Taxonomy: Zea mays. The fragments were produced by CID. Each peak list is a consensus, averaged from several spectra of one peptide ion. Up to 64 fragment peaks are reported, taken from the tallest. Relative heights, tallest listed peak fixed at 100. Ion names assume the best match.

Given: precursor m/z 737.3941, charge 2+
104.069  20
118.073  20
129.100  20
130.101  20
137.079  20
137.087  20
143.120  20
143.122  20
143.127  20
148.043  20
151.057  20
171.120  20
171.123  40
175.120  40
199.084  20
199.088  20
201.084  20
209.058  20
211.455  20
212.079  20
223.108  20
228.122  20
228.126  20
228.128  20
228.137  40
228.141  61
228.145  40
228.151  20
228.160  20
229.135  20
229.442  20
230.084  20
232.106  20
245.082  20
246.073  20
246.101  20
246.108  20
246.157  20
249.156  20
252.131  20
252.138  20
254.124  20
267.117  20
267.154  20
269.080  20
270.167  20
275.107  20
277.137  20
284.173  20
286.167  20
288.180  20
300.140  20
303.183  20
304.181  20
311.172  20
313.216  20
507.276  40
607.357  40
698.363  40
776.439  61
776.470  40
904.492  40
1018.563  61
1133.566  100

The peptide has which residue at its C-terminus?
Arginine, symbol R.

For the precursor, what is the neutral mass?
1472.774 Da, i.e. (m/z − 1.00728) × 2.

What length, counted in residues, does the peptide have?
The peptide is 14 residues long.

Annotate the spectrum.
175.120 → y1
303.183 → y2
507.276 → y4
776.439 → y7
904.492 → y8
1018.563 → y9
1133.566 → y10
171.120 → b2
228.137 → b3
698.363 → b7
143.120 → a2

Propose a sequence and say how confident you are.
  VAGLDNQGIVGFQR - 99%